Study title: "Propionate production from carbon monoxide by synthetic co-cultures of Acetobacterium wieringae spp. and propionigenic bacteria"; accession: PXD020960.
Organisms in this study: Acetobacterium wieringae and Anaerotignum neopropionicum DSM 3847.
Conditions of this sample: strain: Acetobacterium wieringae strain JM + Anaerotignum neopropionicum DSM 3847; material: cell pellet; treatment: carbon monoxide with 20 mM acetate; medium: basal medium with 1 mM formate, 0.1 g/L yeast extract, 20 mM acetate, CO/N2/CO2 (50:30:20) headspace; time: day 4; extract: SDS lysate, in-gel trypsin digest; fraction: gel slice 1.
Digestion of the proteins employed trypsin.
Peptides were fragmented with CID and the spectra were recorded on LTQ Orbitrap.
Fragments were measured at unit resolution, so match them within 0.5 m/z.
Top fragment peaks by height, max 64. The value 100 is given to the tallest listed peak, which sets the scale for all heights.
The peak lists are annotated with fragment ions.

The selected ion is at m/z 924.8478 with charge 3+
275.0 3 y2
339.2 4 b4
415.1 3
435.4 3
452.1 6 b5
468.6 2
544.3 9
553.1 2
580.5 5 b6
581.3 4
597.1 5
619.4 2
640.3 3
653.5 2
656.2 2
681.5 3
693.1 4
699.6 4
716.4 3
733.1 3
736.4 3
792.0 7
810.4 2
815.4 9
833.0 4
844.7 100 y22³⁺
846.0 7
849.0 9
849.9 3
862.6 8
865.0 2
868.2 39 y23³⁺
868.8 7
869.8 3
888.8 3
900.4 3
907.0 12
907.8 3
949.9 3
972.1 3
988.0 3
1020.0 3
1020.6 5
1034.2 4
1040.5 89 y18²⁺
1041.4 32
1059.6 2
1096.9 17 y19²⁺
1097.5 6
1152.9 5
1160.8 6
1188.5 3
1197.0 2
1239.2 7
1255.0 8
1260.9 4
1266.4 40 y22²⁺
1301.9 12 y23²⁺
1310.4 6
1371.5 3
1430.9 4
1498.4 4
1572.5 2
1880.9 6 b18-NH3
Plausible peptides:
- AVAPLQIPFNDENGNFIGFINLIKK | 90%
Modifications: none | Monoisotopic mass: 2771.5010 Da | Bond coverage: 7 of 24 | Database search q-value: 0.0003 | Neutral mass: 2771.522 Da